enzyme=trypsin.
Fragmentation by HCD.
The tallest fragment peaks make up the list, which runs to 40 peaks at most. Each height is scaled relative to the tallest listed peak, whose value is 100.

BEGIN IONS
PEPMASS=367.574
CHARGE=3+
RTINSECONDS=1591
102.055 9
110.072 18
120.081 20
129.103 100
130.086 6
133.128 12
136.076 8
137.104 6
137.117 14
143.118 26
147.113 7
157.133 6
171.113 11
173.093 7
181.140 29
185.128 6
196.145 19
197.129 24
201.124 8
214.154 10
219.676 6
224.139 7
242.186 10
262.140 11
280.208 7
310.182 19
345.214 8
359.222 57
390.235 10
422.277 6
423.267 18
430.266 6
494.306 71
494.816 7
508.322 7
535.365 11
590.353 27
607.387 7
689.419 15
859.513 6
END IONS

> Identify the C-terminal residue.
That is lysine (K).

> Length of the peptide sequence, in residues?
10 residues long.

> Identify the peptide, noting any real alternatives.
LKGLVSIKDK
ID confidence: confident

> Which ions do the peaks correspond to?
y1-H2O 129.103
y1-NH3 130.086
y1 147.113
b2 242.186
y2 262.140
y6++ 345.214
y3 390.235
y8++ 430.266
y5 590.353
y6 689.419

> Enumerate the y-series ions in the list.
y1, y2, y3, y5, y6 and y8.

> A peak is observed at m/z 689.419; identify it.
At m/z 689.419: y6, corresponding to the last 6 residues (VSIKDK), charge 1+.

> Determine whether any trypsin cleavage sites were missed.
Missed cleavages: 2; C-terminal to K2 and K8.